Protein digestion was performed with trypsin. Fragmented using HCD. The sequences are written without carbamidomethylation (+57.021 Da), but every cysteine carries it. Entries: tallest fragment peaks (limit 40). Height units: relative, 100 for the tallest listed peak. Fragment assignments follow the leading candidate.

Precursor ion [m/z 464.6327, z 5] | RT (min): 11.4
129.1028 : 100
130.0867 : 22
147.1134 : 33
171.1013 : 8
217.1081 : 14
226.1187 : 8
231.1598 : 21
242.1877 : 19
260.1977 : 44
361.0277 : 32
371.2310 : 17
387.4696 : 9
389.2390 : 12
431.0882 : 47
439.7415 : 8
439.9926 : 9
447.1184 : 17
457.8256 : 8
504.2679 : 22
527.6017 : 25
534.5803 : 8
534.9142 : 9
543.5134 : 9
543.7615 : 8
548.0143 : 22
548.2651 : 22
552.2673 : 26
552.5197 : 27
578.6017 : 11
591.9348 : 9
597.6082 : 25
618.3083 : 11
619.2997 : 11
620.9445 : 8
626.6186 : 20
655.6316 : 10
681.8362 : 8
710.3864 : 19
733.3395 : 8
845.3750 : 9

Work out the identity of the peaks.
129.1028	y(1)-H2O
260.1977	y(2)
147.1134	y(1)
597.6082	y(15) 3+
504.2679	y(4)
130.0867	y(1)-NH3
626.6186	y(16) 3+
242.1877	b(2)
371.2310	y(3)-H2O
389.2390	y(3)
618.3083	y(5)
578.6017	y(14) 3+
655.6316	y(17) 3+
733.3395	y(6)

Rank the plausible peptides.
LKLSSGNEENKKEEDNDEIK
How sure: very strong, 99%

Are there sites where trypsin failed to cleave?
Yes, 3; the enzyme did not cut after K2, K11 and K12.

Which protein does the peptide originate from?
Cysteine and histidine-rich domain-containing protein 1 (CHORDC1, Q9UHD1), residues 133 to 152.